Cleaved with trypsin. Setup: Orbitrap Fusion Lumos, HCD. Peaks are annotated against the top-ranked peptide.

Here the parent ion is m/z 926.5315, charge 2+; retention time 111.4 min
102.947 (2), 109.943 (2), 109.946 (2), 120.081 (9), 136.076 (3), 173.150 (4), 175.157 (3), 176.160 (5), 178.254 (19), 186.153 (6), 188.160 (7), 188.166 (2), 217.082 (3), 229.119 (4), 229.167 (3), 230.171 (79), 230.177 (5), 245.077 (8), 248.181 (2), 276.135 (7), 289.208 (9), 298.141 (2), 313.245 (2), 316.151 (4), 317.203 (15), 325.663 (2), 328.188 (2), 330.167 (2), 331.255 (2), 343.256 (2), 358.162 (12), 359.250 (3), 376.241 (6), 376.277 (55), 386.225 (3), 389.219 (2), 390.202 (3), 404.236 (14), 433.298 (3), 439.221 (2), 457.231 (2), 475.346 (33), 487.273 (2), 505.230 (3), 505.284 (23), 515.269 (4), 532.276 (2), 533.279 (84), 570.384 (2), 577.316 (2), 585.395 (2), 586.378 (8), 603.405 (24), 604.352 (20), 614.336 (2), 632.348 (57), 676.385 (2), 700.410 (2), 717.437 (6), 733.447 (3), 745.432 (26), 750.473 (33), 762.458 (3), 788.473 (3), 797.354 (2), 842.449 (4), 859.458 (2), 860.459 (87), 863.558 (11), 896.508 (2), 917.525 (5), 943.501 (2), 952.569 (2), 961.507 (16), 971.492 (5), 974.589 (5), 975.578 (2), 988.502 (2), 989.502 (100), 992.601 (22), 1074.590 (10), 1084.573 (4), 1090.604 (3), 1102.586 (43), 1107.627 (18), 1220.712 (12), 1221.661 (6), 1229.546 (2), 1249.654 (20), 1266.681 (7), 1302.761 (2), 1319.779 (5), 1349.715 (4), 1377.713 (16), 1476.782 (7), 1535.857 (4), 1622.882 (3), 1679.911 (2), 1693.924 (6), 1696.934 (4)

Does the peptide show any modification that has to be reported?
Yes, this peptide has a TMT 6/10/11-plex tag on the N-terminus and a TMT 6/10/11-plex tag on K12.

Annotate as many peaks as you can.
- immonium F, 120.081
- internal SE, 217.082
- internal EV, 229.119
- cleaved tag, 230.171
- internal DE, 245.077
- internal FQ, 276.135
- a1, 289.208
- internal SEV-H2O, 298.141
- internal SEV, 316.151
- b1, 317.203
- internal VID, 328.188
- internal IDE, 358.162
- y1-NH3, 359.250
- a2, 376.241
- y1, 376.277
- b2-H2O, 386.225
- internal IFQ, 389.219
- internal EIF, 390.202
- b2, 404.236
- internal EVID, 457.231
- y2, 475.346
- internal DEIF, 505.230
- a3, 505.284
- b3-H2O, 515.269
- b3, 533.279
- y3-H2O, 585.395
- y3-NH3, 586.378
- y3, 603.405
- a4, 604.352
- b4-H2O, 614.336
- b4, 632.348
- a5, 717.437
- y4-NH3, 733.447
- b5, 745.432
- y4, 750.473
- b6-H2O, 842.449
- b6, 860.459
- y5, 863.558
- parent-H2O^2, 917.525
- a7, 961.507
- b7-H2O, 971.492
- y6-H2O, 974.589
- y6-NH3, 975.578
- b7, 989.502
- y6, 992.601
- a8, 1074.590
- b8-H2O, 1084.573
- y7-NH3, 1090.604
- b8, 1102.586
- y7, 1107.627
- y8, 1220.712
- a9, 1221.661
- b9, 1249.654
- y9-NH3, 1302.761
- y9, 1319.779
- a10, 1349.715
- b10, 1377.713
- b11, 1476.782
- y11, 1535.857

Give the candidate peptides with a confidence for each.
[+229.1629]-SSEVIDEIFQVK[+229.1629] (very strong)

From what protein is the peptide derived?
cysteine synthase (Dhaf_1149, B8G0Z3), residues 236 to 247.